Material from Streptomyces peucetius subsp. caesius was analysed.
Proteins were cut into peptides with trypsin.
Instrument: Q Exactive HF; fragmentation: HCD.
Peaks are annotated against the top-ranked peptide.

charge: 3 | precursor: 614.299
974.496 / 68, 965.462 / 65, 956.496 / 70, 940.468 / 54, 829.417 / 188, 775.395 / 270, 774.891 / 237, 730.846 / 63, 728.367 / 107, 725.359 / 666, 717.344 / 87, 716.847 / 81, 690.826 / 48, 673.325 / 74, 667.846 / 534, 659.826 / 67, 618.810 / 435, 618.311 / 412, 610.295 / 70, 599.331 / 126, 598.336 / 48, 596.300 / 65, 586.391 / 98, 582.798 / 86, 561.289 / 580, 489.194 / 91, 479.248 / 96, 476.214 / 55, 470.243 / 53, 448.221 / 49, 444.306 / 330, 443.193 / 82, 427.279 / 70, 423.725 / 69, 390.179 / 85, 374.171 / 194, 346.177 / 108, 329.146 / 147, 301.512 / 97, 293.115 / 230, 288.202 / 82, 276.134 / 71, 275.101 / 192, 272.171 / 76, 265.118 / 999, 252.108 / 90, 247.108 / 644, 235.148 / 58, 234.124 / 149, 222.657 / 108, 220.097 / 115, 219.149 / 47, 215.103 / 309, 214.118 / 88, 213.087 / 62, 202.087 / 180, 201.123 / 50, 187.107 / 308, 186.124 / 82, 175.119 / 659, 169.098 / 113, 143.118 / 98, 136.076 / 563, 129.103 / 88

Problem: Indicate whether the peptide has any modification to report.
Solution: Nope.

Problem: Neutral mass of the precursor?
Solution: 1839.875 Da, obtained as 3 × (m/z − 1.00728).

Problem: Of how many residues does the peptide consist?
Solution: 15 residues.

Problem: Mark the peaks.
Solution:
- 136.076: imm(Y)
- 175.119: y1
- 186.124: VN-CO internal
- 187.107: VD-CO internal
- 214.118: VN internal
- 215.103: VD internal
- 222.657: y3++
- 265.118: a2
- 275.101: b2-H2O
- 276.134: FQ internal
- 293.115: b2
- 329.146: DVN internal
- 374.171: b3-H2O
- 390.179: NFQ internal
- 423.725: y7++
- 427.279: y3-NH3
- 444.306: y3
- 476.214: DVNF internal
- 489.194: b4-H2O
- 561.289: y9++
- 599.331: y5-NH3
- 618.311: y10++
- 618.810: y10++ iso1
- 667.846: y11++
- 716.847: y12-NH3++
- 717.344: y12-NH3++ iso1
- 725.359: y12++
- 728.367: y6-NH3
- 774.891: y13++
- 775.395: y13++ iso1
- 829.417: y7-NH3
- 956.496: y8-H2O
- 974.496: y8

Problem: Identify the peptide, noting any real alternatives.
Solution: EYVDVNFQTEGDLRR (firm, 99%)

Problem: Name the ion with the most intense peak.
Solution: m/z 265.118 is assigned as a2, that is, the first 2 residues (EY), charge 1+, minus CO.

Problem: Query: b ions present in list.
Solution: b2.

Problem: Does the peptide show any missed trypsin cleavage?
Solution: Total missed: 1 (after R14).